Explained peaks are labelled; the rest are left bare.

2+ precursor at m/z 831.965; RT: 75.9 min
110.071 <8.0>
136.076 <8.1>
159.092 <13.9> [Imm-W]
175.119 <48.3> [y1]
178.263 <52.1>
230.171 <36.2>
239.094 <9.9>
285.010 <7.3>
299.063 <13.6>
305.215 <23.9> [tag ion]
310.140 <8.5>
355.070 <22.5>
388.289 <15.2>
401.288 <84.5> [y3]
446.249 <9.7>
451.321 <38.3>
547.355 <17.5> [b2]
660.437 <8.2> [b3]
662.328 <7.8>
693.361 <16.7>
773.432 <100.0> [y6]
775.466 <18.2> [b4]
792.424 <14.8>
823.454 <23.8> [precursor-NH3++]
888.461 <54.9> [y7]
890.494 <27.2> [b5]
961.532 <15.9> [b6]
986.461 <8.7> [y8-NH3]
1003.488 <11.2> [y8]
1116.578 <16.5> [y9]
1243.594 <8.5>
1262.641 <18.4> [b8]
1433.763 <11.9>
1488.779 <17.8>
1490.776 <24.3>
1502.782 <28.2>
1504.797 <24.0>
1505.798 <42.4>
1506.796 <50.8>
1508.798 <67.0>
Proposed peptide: NK[TMTpro]LDDAWDLLR
Confidence: 99%
PTMs: a TMTpro tag on K2 | Formula: C68[13C]7H120N18[15N]2O22 | Monoisotopic mass: 1661.9062 Da | Share of listed intensity explained: 47% | Bond coverage: 7 of 10 | Protein match: Laminin subunit alpha-2 (Lama2, Q60675) | Location: 1777-1787 | Measured neutral mass: 1661.915 Da

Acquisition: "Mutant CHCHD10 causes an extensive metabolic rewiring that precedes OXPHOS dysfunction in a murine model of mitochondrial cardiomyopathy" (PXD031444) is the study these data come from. Sample: Mus musculus. Sample details: material: heart. Protease used: trypsin. Spectra were recorded on Orbitrap Fusion Lumos using HCD fragmentation.